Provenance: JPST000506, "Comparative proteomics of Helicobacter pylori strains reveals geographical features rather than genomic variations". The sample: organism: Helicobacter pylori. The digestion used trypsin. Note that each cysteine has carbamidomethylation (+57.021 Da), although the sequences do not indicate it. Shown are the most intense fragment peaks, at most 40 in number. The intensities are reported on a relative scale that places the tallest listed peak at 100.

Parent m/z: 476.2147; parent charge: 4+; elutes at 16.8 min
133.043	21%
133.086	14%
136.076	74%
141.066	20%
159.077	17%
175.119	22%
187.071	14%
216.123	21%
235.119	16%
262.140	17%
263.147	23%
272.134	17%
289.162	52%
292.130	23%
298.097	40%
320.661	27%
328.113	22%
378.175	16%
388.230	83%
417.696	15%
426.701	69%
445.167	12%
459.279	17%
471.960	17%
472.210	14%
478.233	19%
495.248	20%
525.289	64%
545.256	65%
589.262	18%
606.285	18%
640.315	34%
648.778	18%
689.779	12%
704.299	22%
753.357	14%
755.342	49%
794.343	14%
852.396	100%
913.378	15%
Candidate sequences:
- KGEYQFCHPN(+0.98)DHVNR | 99%
Modified residues: deamidation on N10
Molecular formula: C81H116N26O26S
Monoisotopic mass: 1900.8275 Da
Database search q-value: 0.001
Protein match: Aspartate ammonia-lyase (aspA, P56149)
Location: 121-135
Order taken from the database: K1-E3, C7-H8
Peaks accounted for:
133.04 → immonium C(cam)
136.08 → immonium Y
159.08 → internal GE-CO
175.12 → y1
187.07 → internal GE
235.12 → internal HP
263.15 → y4++
272.13 → y2-NH3
289.16 → y2
292.13 → internal YQ
298.10 → internal CH
320.66 → y5++
328.11 → internal PN(+0.98)D
378.18 → y6++
388.23 → y3
417.70 → y7-H2O++
426.70 → y7++
445.17 → internal FCH
471.96 → parent-NH3++++
472.21 → parent-NH3++++ isotope
478.23 → b4
525.29 → y4
589.26 → b5-NH3
606.29 → b5
640.32 → y5
648.78 → y10++
704.30 → y11-NH3++
753.36 → b6
755.34 → y6
794.34 → y12++
852.40 → y7